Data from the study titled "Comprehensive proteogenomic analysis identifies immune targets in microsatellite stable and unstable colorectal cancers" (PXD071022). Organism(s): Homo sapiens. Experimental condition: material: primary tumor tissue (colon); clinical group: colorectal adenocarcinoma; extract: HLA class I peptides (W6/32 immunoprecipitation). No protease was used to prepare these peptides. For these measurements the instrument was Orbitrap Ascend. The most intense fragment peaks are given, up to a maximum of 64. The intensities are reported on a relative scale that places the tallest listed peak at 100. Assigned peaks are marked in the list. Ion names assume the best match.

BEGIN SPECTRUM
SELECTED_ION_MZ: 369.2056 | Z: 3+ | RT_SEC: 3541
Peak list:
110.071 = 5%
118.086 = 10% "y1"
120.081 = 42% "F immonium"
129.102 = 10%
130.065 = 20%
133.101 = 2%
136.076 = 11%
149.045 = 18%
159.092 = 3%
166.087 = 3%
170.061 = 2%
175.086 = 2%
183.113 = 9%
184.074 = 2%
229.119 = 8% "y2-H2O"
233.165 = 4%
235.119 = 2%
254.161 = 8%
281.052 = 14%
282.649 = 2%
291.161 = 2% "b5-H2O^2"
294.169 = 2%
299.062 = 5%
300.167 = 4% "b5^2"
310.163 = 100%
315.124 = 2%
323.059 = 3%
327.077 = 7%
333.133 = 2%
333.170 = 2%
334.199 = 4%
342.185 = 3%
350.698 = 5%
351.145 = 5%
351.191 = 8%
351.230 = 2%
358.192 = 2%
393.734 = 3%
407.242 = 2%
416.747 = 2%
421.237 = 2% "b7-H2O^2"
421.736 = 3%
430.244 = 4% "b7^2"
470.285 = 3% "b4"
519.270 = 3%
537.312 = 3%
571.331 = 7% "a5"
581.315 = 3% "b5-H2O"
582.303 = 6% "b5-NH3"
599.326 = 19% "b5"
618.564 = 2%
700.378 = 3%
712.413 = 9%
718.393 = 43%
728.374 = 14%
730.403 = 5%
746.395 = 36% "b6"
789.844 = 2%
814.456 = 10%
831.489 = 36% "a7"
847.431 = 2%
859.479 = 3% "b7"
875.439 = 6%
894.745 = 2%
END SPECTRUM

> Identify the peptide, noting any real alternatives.
KRANEFLEV
Confidence: 99%

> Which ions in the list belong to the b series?
b4, b5, b6 and b7.

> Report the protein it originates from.
Eukaryotic translation initiation factor 3 subunit A (EIF3A, Q14152), residues 13 to 21.